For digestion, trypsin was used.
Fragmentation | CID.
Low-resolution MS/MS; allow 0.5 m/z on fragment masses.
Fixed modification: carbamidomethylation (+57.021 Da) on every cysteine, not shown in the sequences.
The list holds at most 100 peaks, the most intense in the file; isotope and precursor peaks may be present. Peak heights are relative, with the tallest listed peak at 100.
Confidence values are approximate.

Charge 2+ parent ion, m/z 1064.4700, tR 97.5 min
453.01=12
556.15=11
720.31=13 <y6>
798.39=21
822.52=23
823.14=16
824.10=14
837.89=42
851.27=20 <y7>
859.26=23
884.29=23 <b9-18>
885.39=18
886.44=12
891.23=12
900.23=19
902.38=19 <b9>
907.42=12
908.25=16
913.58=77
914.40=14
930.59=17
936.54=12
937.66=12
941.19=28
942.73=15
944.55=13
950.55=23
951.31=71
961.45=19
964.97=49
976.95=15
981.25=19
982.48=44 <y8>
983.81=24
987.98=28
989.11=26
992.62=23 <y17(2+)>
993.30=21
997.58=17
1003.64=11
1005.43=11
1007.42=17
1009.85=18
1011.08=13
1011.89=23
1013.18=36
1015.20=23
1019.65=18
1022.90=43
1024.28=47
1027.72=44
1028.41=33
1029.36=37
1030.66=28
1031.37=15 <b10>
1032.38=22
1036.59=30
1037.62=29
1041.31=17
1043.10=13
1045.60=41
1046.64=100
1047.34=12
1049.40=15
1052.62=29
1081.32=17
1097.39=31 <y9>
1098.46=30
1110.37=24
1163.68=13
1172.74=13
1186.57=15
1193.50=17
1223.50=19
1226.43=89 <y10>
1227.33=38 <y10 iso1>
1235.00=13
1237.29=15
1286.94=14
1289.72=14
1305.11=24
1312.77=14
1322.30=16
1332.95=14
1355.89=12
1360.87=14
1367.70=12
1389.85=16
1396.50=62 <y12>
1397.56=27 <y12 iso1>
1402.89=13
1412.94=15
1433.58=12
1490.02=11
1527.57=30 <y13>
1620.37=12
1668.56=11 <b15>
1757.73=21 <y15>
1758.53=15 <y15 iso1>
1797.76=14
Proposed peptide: SGLIDDMGIEDMMMEALEK
Conf.: 99%
Mods: none
Calculated monoisotopic mass: 2126.9244 Da
Share of listed intensity explained: 21%
Cleavages seen: 10 of 18
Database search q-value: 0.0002
Residues whose order the peaks leave open: S1-G2, G8-I9, M14-E15, A16-K19